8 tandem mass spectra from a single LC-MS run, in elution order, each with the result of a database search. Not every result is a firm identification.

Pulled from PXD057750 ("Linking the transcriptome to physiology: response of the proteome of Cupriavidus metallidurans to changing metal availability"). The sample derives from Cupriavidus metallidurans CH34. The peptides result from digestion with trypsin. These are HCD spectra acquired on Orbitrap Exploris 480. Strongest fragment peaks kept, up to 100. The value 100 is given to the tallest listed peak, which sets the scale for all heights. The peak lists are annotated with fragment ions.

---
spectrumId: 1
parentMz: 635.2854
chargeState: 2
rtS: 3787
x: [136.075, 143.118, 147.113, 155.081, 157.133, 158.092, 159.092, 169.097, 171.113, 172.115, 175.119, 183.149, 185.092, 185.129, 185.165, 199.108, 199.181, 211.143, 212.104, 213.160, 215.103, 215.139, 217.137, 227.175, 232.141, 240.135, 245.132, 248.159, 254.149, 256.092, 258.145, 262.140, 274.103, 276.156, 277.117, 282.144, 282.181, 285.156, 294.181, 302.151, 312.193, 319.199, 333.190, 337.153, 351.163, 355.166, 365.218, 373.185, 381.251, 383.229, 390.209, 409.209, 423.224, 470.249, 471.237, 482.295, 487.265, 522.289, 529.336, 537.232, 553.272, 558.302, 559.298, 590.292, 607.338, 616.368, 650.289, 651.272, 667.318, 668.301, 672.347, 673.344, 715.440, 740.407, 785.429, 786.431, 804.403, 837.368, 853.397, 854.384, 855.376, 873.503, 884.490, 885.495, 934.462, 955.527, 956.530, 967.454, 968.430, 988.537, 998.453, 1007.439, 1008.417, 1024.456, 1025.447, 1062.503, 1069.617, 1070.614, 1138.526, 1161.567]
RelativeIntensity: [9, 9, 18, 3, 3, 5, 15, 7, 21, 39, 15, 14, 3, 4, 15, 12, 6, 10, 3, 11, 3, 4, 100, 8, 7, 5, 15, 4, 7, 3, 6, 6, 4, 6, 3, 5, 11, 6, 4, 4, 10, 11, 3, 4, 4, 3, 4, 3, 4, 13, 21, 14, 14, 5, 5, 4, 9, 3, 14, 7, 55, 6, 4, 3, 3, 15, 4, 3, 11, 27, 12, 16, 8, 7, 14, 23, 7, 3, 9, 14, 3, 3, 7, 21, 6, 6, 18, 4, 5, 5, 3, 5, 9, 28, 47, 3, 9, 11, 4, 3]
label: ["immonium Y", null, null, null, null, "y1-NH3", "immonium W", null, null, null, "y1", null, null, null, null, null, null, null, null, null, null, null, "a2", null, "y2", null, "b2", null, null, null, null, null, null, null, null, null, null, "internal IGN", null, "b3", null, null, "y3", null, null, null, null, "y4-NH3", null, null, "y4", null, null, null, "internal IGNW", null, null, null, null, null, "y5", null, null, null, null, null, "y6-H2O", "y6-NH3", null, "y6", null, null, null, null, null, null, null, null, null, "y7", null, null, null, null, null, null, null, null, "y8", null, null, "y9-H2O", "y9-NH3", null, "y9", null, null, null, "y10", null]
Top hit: MIGNWN(deam)YGTGR
Confidence in the match: probable
Chemical formula: C55H80N16O17S; Theoretical neutral mass: 1268.5608 Da; Matched intensity: 37%; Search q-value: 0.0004; Measured neutral mass: 1268.556 Da

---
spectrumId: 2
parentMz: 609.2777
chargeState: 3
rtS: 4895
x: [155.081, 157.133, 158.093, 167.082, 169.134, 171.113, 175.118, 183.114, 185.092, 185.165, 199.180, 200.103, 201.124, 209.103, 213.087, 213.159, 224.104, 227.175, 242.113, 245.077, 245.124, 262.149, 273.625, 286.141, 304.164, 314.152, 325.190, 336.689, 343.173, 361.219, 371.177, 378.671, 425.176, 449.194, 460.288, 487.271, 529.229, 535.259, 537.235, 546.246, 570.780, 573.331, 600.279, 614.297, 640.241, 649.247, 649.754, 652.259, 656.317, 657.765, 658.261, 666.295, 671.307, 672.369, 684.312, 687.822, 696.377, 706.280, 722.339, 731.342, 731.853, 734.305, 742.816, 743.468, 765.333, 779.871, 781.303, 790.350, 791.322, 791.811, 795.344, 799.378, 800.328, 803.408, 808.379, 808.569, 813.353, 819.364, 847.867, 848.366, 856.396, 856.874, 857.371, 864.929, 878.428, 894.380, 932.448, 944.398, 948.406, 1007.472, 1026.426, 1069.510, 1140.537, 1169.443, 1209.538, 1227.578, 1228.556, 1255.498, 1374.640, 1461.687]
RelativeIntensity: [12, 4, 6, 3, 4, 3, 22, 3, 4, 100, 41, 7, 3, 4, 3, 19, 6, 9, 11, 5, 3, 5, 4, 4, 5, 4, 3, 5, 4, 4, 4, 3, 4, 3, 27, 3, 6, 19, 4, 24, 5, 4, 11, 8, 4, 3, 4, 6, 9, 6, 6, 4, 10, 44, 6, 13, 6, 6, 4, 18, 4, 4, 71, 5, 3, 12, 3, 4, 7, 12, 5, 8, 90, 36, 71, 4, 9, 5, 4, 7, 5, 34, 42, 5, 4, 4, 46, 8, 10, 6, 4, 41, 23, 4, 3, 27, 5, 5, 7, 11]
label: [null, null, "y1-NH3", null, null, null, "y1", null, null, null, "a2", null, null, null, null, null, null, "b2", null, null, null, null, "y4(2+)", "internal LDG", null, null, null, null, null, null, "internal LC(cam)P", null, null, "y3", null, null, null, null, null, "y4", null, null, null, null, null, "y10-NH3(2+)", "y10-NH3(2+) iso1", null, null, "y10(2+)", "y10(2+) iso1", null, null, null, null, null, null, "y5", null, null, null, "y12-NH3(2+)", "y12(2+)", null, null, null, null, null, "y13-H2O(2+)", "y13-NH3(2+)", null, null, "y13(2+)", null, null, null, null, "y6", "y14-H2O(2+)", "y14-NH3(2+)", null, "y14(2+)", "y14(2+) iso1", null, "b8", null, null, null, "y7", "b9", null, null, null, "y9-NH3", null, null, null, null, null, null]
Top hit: ILDGLQTDELC(cam)PC(cam)NR + a sodium ion in place of a proton (+21.982 Da) (site open)
Confidence in the match: probable
Measured neutral mass: 1824.811 Da

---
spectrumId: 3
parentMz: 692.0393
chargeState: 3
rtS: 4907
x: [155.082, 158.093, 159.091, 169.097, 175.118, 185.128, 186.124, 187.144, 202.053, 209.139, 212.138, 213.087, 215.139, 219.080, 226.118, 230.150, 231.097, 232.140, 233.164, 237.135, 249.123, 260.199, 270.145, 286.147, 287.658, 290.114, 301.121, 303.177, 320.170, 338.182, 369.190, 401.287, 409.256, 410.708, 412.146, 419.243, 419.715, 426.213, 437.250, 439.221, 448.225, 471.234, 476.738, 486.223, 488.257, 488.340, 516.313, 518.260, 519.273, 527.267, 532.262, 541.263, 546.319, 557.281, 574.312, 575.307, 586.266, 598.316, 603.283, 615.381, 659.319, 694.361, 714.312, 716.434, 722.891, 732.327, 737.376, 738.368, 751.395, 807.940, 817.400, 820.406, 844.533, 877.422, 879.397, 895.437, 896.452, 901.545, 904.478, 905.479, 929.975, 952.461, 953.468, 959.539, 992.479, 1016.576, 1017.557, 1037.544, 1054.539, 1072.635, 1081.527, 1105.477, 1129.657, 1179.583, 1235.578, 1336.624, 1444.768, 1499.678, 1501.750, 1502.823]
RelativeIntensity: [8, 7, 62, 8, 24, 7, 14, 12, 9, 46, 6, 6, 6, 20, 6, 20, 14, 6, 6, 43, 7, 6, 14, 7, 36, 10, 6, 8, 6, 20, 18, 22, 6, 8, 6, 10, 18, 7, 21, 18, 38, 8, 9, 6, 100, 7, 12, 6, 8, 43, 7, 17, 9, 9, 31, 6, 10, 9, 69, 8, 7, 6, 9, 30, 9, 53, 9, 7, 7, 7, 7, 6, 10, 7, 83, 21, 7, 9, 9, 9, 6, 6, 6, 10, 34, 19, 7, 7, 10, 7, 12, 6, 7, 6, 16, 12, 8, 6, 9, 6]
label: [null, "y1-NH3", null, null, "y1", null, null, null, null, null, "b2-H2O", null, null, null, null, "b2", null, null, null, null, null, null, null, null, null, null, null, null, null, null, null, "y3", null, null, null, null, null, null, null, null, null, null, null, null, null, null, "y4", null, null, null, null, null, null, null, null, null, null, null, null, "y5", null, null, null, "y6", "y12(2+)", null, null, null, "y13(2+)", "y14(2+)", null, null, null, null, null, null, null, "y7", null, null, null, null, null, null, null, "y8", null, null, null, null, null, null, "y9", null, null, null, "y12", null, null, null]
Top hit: TKTEIGDAEIDK(cam)TVDILR
Confidence in the match: uncertain
Measured neutral mass: 2073.096 Da

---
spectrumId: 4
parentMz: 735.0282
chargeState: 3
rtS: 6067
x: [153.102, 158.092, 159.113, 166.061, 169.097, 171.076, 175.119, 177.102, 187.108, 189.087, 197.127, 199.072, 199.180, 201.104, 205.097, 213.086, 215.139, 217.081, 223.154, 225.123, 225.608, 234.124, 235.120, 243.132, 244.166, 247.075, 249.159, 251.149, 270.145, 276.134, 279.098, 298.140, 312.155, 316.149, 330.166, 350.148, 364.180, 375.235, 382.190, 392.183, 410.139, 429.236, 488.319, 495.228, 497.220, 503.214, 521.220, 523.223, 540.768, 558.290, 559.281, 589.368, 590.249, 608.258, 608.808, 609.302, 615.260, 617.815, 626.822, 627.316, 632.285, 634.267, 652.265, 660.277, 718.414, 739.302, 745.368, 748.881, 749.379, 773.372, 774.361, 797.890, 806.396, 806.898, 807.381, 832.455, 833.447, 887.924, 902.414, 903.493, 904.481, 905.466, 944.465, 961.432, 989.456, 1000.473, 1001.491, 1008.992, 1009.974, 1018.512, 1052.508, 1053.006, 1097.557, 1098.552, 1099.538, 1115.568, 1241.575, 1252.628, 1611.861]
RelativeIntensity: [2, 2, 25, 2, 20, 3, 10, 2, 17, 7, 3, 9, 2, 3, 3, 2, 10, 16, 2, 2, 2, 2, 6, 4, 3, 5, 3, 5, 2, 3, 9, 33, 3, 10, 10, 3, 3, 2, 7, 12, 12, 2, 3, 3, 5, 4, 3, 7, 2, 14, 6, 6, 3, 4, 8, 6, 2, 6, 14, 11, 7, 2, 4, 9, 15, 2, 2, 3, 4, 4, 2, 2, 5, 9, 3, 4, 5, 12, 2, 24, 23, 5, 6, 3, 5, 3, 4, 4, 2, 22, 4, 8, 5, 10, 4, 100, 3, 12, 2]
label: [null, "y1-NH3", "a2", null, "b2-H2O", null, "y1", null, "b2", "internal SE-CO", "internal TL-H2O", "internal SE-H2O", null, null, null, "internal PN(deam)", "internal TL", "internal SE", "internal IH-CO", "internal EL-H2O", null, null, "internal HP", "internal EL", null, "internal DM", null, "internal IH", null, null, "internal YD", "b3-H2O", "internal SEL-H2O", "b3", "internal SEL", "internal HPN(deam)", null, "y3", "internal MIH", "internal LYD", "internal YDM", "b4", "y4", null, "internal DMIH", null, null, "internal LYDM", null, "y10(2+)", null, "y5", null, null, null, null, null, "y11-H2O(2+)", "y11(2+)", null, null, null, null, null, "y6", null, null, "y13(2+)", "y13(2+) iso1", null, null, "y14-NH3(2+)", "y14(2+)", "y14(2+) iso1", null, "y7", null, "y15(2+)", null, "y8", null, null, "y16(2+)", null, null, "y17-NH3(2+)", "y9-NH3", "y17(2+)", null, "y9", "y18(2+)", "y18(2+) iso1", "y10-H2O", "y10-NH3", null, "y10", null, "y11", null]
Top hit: VSELYDMIHPN(deam)ANETLTVR
Confidence in the match: favoured
Other contenders: VSELYDMIHPNAN(deam)ETLTVR (outside chance)
Same sequence; the site is what is uncertain.
Measured neutral mass: 2202.063 Da

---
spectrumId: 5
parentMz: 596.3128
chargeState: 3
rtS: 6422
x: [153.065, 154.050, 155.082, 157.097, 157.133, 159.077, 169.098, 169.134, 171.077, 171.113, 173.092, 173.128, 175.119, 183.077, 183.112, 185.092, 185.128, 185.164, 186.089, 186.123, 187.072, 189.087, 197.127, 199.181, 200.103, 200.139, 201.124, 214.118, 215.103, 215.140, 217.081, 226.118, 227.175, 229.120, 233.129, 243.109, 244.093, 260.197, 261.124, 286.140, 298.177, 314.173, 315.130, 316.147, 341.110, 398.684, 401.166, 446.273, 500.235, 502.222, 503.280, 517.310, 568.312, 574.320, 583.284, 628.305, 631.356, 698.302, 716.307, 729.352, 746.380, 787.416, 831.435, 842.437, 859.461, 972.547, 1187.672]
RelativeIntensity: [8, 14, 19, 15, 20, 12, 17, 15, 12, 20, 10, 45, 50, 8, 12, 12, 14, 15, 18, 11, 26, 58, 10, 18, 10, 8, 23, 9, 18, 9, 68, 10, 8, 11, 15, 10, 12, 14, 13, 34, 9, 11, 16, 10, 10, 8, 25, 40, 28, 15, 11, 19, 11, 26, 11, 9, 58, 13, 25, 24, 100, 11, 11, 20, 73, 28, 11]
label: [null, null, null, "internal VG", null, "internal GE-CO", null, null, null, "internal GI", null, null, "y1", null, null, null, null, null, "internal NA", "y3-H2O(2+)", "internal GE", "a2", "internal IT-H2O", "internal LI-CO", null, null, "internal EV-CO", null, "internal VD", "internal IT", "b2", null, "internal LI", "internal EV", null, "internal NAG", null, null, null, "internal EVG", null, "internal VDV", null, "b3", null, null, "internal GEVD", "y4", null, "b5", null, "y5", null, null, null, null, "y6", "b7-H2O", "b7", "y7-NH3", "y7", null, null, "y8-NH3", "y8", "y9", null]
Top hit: SEVGEVDVLIN(deam)NAGITR
Confidence in the match: probable
Chemical formula: C75H127N21O29; Theoretical neutral mass: 1785.9109 Da; Matched intensity: 65%; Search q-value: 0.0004; Measured neutral mass: 1785.917 Da

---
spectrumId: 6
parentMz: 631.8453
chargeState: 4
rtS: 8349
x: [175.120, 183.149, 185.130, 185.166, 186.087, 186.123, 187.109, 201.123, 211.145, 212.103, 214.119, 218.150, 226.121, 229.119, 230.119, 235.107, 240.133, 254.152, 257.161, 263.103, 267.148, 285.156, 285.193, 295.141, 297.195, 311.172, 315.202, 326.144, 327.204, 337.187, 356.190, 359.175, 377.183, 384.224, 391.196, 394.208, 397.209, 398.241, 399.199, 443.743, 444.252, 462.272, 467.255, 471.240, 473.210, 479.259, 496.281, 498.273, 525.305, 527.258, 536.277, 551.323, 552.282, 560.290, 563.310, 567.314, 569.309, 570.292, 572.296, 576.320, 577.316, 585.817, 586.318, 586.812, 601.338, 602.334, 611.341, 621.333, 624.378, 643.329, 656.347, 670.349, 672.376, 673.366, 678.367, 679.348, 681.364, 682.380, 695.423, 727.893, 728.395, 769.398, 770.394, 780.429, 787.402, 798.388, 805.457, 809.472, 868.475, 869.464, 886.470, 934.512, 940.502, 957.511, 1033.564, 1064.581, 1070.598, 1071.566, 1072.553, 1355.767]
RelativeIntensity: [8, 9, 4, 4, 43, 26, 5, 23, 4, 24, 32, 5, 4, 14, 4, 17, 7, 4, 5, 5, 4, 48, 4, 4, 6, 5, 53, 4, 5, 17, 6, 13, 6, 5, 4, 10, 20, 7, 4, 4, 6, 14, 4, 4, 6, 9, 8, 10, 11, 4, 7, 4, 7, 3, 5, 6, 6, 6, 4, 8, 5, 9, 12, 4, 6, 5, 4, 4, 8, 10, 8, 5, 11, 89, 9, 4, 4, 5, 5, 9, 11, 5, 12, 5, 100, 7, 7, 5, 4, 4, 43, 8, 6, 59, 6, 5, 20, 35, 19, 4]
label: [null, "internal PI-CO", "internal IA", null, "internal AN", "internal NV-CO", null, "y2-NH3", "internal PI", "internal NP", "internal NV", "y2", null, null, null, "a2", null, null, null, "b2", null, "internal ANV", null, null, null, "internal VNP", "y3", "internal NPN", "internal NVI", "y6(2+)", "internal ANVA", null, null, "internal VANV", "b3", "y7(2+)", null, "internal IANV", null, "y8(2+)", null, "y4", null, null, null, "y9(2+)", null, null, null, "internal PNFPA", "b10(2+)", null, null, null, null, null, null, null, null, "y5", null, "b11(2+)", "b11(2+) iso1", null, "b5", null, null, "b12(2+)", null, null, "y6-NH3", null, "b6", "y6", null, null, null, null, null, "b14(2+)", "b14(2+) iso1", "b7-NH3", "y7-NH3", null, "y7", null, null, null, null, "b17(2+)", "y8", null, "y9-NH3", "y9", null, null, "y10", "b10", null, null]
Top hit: DFKPIANVAN(deam)VANVIAVNPNFPAK
Confidence in the match: uncertain
Other contenders: DFKPIAN(deam)VANVANVIAVNPNFPAK (outside chance)
Same sequence; the site is what is uncertain.
Measured neutral mass: 2523.352 Da

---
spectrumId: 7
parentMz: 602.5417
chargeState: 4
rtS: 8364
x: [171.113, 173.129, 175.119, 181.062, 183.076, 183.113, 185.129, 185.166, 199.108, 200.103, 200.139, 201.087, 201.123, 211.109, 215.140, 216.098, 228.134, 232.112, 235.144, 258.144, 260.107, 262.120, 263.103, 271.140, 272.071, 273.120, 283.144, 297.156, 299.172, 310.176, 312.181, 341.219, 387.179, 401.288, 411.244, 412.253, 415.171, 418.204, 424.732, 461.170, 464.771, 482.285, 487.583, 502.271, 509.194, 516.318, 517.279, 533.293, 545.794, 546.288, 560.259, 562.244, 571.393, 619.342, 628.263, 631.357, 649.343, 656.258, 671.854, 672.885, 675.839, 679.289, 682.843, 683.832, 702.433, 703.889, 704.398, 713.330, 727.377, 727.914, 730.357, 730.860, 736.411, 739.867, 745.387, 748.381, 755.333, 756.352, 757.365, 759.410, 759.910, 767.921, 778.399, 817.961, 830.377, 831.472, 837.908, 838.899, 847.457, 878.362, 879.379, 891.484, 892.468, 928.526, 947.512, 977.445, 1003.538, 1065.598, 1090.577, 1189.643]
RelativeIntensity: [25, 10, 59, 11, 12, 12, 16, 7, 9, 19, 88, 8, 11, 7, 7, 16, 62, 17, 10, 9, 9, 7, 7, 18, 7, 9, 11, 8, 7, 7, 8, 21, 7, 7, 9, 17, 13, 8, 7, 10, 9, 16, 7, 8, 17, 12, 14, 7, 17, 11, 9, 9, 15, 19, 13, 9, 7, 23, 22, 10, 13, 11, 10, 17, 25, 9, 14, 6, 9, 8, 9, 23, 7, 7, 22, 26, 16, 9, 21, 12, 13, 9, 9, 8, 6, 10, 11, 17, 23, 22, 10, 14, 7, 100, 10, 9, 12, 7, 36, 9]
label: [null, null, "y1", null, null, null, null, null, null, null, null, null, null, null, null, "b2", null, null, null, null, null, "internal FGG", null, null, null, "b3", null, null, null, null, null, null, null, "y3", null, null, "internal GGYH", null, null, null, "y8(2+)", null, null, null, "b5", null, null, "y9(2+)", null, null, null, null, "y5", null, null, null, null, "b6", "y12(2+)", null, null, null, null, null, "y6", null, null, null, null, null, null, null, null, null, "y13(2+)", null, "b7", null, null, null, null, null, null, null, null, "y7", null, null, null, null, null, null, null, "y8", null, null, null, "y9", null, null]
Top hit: SQGVDFVYFGGYHPEMGLLLR + a sodium ion in place of a proton (+21.982 Da) (site open)
Confidence in the match: probable
Measured neutral mass: 2406.138 Da

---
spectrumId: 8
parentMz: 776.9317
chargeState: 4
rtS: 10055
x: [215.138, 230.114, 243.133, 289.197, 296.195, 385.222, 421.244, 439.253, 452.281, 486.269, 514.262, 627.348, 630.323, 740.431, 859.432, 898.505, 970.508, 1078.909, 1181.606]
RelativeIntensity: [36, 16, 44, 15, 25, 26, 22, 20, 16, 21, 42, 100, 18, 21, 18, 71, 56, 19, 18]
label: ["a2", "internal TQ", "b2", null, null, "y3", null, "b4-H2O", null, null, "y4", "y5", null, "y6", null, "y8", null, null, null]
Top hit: ELLTQFGTLNAAVKPLLDNPASAILEID(-h2o)R
Confidence in the match: outside chance
Measured neutral mass: 3103.698 Da